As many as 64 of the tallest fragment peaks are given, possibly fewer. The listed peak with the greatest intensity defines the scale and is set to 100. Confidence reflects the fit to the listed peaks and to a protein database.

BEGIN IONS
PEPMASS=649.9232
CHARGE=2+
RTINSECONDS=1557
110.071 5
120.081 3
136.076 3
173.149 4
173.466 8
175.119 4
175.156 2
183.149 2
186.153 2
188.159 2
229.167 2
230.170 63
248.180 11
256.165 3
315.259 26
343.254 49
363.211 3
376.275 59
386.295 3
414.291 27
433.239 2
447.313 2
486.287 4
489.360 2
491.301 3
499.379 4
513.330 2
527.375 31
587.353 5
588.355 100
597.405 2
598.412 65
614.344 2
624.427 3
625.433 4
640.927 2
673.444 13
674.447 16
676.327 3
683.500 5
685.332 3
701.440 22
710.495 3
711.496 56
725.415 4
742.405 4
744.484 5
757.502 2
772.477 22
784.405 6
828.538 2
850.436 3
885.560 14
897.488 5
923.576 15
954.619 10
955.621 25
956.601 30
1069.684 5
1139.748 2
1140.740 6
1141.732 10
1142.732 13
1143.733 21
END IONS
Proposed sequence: [TMT6plex]-IALAIPDK[TMT6plex] (0.99)
Formula: C55[13C]8H109N11[15N]2O15; Calculated mass: 1297.8375 Da; From protein: Nuclear segregation protein (Bfr1)-like protein (CTHT_0030150, G0S3P7); Taxon: Chaetomium thermophilum; Order taken from the database: none
Ion assignments: y1 (376.28), y2 (491.30), y3 (588.36), y4 (701.44), y5 (772.48), y6 (885.56), y7 (956.60), b1 (343.25), b2 (414.29), b3 (527.38), b4 (598.41), b5 (711.50), b7 (923.58), a1 (315.26), a2 (386.30), a3 (499.38), a5 (683.50), ALA internal (256.17), intact tag (230.17)

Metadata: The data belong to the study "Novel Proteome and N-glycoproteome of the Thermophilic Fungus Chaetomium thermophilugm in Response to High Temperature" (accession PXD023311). The sample was obtained from Thermochaetoides thermophila. Experimental condition: strain: CGMCC 3.17990; material: mycelium; medium: CCM medium; time: 3 days growth; temperature: 30, 50 and 55 °C mixed in one TMT set; fraction: 15. Digestion enzyme: trypsin. Measured on Q Exactive Plus (HCD).